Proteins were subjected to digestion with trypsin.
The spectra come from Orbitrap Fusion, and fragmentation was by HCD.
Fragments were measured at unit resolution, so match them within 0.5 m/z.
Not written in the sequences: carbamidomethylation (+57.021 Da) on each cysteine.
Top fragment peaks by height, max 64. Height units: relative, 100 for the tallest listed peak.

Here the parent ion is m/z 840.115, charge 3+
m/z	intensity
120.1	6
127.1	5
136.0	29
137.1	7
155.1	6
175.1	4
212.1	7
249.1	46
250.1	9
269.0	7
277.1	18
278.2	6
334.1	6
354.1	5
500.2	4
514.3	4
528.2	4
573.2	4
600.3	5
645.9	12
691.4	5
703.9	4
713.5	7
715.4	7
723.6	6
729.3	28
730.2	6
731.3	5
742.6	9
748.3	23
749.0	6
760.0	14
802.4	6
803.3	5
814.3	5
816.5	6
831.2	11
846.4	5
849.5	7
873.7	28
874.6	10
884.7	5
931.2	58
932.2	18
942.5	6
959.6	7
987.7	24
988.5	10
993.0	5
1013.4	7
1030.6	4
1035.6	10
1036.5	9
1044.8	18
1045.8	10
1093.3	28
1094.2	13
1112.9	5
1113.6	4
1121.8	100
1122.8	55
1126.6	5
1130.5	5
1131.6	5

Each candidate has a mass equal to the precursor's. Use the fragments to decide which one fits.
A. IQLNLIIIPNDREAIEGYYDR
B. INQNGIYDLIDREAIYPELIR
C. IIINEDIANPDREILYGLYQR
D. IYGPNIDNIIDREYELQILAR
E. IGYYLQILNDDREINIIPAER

It's D: IYGPNIDNIIDREYELQILAR. b and y ions with a match: 2 for A, 2 for B, 4 for C, 16 for D and 4 for E.

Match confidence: 99%
Ion assignments: 175.1 -> y1, 600.3 -> y5, 713.5 -> y6, 645.9 -> y10++, 760.0 -> y12++, 816.5 -> y13++, 873.7 -> y14++, 931.2 -> y15++, 987.7 -> y16++, 1044.8 -> y17++, 1093.3 -> y18++, 729.3 -> y18+++, 1121.8 -> y19++, 277.1 -> b2, 334.1 -> b3, 1035.6 -> y17-H2O++, 528.2 -> b5-NH3, 249.1 -> a2, 748.3 -> y19+++ or b13-H2O++, 136.0 -> Y immonium